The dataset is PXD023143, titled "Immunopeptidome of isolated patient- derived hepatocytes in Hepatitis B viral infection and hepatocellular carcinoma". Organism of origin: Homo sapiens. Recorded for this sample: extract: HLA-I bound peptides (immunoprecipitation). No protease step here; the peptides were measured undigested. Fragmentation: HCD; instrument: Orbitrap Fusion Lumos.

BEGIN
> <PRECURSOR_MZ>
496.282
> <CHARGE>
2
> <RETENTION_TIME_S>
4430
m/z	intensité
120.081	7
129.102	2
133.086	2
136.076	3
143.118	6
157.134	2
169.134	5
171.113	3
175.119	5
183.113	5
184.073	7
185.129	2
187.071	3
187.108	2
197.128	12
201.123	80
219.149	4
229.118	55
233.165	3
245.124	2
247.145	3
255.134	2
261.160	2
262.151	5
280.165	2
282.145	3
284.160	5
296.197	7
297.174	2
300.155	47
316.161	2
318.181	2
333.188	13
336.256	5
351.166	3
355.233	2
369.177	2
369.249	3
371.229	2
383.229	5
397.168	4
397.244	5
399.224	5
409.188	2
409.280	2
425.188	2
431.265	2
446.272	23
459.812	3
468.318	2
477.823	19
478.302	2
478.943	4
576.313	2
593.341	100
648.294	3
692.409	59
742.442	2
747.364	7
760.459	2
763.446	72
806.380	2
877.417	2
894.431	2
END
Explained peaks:
m/z 175.12: y1
m/z 262.15: y2
m/z 333.19: y3
m/z 446.27: y4
m/z 593.34: y5
m/z 297.17: y5++
m/z 692.41: y6
m/z 763.45: y7
m/z 229.12: b2
m/z 300.16: b3
m/z 399.22: b4
m/z 245.12: y2-NH3
m/z 316.16: y3-NH3
m/z 576.31: y5-NH3
m/z 282.15: b3-H2O
m/z 201.12: a2
m/z 371.23: a4
m/z 143.12: internal-AV-CO
m/z 157.13: internal-LA-CO
m/z 171.11: internal-AV
m/z 185.13: internal-LA
m/z 219.15: internal-VF-CO
m/z 233.17: internal-FL-CO
m/z 247.15: internal-VF
m/z 261.16: internal-FL
m/z 318.18: internal-AVF
m/z 431.27: internal-LAVF
m/z 120.08: Imm-F
ID: DLAVFLASR
Chance of being right: 0.99
Calculated monoisotopic mass: 990.5498 Da
Share of listed intensity explained: 78%
Source protein: Protein amnionless (AMN, Q9BXJ7)
Protein's organism: Homo sapiens
Precursor neutral mass: 990.549 Da
Residues the ladder does not order: D1-L2